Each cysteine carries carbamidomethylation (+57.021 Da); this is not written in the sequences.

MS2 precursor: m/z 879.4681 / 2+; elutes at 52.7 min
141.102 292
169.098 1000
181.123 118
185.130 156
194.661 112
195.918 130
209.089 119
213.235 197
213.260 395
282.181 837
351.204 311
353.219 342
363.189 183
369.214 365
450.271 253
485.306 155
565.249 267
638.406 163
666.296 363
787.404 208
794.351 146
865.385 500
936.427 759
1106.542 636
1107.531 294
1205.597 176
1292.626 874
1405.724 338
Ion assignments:
y3 +SEK	363.19
y5 +SD	565.25
y6 +T	666.30
y7 +Q	794.35
y8 +A	865.39
y9 +A	936.43
y10 +K(ac)	1106.54
y11 +V	1205.60
y12 +S	1292.63
y13 +L	1405.72
y15 2+ +PA	787.40
b2 +LA	185.13
b3 +P	282.18
b4 +A	353.22
int(AP-CO)	141.10
int(AP)	169.10
int(PALS)	369.21
Hits: {"LAPALSVK(ac)AAQTSDSEK": "99%"}
PTMs: acetylation on K8
Elemental formula: C75H128N20O28
Theoretical neutral mass: 1756.9207 Da
Precursor mass error: +0.5 ppm
Explained intensity: 77%
Organism: Mus musculus
Measured neutral mass: 1756.922 Da
Residues the ladder does not order: L1-A2, S13-D14, S15-K17

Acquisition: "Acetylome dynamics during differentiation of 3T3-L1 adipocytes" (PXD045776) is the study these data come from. The biological source of the sample is Mus musculus. Experimental condition: strain: 3T3-L1; material: differentiating adipocyte cells; extract: acetyl-lysine peptide immunoaffinity enrichment. The proteins were cleaved with trypsin. The measurements were made on Q Exactive HF.